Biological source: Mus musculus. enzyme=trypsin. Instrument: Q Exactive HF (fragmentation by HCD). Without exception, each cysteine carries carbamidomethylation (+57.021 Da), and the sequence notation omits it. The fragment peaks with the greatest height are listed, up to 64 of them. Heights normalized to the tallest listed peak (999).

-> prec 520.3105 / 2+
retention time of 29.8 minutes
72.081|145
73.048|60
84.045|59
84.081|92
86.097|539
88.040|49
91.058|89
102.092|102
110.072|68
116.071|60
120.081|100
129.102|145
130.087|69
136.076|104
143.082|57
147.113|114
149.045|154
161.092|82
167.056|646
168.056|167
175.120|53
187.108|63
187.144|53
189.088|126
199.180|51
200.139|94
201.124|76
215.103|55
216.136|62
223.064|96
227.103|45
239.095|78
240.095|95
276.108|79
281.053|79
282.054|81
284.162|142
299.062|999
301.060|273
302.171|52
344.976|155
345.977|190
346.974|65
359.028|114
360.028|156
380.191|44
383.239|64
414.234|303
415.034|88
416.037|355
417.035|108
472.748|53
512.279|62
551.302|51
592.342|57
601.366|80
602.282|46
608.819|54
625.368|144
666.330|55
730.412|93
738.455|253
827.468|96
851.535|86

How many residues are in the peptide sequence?
9 residues long.

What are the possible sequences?
STILIEHVK
Match confidence: very strong

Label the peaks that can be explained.
y1 (147.113), y3 (383.239), y4 (512.279), y5 (625.368), y6 (738.455), y7 (851.535), b2 (189.088), b3 (302.171), y1-H2O (129.102), y1-NH3 (130.087), b3-H2O (284.162), a2 (161.092), internal IEH (380.191), imm. V (72.081), imm. E-H2O (84.045), imm. K-NH3 (84.081), imm. L/I (86.097), imm. H (110.072)

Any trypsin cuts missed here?
None.

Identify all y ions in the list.
y1, y3, y4, y5, y6 and y7.

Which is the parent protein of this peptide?
Zinc finger with KRAB and SCAN domains 16 (Zkscan16, A2ALW2), residues 691 to 699.